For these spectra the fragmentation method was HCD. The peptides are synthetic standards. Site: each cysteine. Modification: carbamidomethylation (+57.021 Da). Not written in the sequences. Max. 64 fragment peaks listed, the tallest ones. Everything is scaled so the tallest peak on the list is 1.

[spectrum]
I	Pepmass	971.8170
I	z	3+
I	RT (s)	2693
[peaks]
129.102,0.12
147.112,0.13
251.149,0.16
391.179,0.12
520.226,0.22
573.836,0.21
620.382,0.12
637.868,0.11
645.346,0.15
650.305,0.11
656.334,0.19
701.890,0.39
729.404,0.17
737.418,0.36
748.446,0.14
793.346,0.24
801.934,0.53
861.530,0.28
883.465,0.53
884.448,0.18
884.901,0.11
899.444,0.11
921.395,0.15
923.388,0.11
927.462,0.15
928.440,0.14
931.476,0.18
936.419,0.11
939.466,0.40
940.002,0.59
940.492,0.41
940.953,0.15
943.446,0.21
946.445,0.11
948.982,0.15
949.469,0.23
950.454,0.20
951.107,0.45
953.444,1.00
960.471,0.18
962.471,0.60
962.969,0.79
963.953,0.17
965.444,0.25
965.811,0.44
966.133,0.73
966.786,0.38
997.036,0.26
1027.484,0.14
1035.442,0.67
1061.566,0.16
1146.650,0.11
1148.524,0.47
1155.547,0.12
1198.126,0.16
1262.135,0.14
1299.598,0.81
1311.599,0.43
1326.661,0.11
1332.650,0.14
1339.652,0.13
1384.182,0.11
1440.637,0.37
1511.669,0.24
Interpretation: HLKQIQIGLDQQAEYLNQCLEEDK
Confidence: confident, 99%
Modified residues: only the fixed ones | Elemental formula: C125H201N35O43S | Error: -1.6 ppm | Backbone bonds with an ion: 17 of 23
Ion assignments: {"129.102": "y1-H2O+", "147.112": "y1+", "251.149": "b2+", "391.179": "y3+", "520.226": "y4+", "573.836": "b10++", "620.382": "b5+", "637.868": "b11++", "701.890": "b12++", "737.418": "b13++", "748.446": "b6+", "793.346": "y6+", "801.934": "b14++", "861.530": "b7+", "883.465": "b15++", "921.395": "y7+", "931.476": "b16-NH3++", "940.002": "b16++", "965.811": "precursor-H2O+++", "966.133": "precursor-NH3+++", "997.036": "b17++", "1035.442": "y8+", "1146.650": "b10+", "1148.524": "y9+", "1262.135": "b21++", "1311.599": "y10+", "1326.661": "b22++", "1384.182": "b23++", "1440.637": "y11+", "1511.669": "y12+"}